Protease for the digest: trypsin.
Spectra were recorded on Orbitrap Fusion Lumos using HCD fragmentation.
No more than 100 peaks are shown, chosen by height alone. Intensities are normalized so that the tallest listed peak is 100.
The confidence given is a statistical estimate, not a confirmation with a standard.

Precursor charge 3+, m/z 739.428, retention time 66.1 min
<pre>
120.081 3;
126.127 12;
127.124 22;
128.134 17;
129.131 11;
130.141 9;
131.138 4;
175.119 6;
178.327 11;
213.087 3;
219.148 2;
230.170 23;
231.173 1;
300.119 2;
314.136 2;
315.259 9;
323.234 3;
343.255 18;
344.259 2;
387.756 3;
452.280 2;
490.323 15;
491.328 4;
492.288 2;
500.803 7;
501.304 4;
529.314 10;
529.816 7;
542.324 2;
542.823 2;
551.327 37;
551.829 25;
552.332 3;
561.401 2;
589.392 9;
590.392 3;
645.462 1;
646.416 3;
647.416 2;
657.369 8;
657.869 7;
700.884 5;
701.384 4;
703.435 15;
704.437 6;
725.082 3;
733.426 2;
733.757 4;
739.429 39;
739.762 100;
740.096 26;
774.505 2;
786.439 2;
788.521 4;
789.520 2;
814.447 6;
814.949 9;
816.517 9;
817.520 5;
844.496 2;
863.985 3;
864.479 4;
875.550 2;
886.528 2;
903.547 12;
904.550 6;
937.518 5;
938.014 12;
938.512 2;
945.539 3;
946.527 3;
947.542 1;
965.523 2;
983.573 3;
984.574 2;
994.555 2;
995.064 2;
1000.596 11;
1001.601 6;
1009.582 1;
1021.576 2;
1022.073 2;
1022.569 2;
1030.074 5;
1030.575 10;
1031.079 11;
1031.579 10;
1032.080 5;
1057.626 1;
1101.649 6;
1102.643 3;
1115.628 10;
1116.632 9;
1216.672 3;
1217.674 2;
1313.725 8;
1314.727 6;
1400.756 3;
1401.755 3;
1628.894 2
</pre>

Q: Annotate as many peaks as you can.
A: 120.081 = imm F | 126.127 = reporter ion | 127.124 = reporter ion | 128.134 = reporter ion | 129.131 = reporter ion | 130.141 = reporter ion | 131.138 = reporter ion | 175.119 = y(1) | 213.087 = int(PD) | 230.170 = tag ion | 231.173 = tag ion iso1 | 300.119 = int(SPD) | 314.136 = int(PDT) | 315.259 = a(1) | 323.234 = y(3)^2 | 343.255 = b(1) | 344.259 = b(1) iso1 | 387.756 = y(4)^2 | 452.280 = y(5)^2 | 490.323 = b(2) | 491.328 = b(2) iso1 | 492.288 = y(6)-17^2 | 500.803 = y(6)^2 | 501.304 = y(6)^2 iso1 | 542.324 = y(7)-18^2 | 542.823 = y(7)-18^2 iso1 | 551.327 = y(7)^2 | 551.829 = y(7)^2 iso1 | 552.332 = y(7)^2 iso2 | 561.401 = a(3) | 589.392 = b(3) | 590.392 = b(3) iso1 | 645.462 = y(3) | 646.416 = b(4) | 647.416 = b(4) iso1 | 657.369 = y(9)^2 | 657.869 = y(9)^2 iso1 | 700.884 = y(10)^2 | 701.384 = y(10)^2 iso1 | 703.435 = b(5) | 704.437 = b(5) iso1 | 733.426 = precursor-18^3 | 733.757 = precursor-17^3 | 739.429 = precursor^3 | 739.762 = precursor^3 iso1 | 740.096 = precursor^3 iso2 | 774.505 = y(4) | 788.521 = a(6) | 789.520 = a(6) iso1 | 814.447 = y(13)^2 | 814.949 = y(13)^2 iso1 | 816.517 = b(6) | 817.520 = b(6) iso1 | 863.985 = y(14)^2 | 864.479 = y(14)^2 iso1 | 875.550 = a(7) | 886.528 = y(5)-17 | 903.547 = b(7) | 904.550 = b(7) iso1 | 937.518 = y(15)^2 | 983.573 = y(6)-17 | 984.574 = y(6)-17 iso1 | 1000.596 = b(8) | 1001.601 = b(8) iso1 | 1021.576 = b(15)^2 | 1022.073 = b(15)^2 iso1 | 1022.569 = b(15)^2 iso2 | 1101.649 = y(7) | 1102.643 = y(7) iso1 | 1115.628 = b(9) | 1116.632 = b(9) iso1 | 1216.672 = b(10) | 1217.674 = b(10) iso1 | 1313.725 = b(11) | 1314.727 = b(11) iso1 | 1400.756 = y(10) | 1401.755 = y(10) iso1

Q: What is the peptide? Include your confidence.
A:
1) [TMT6plex]-IFVGGLSPDTPEEK[TMT6plex]IR 99%

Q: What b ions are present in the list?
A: b1, b2, b3, b4, b5, b6, b7, b8, b9, b10, b11 and b15.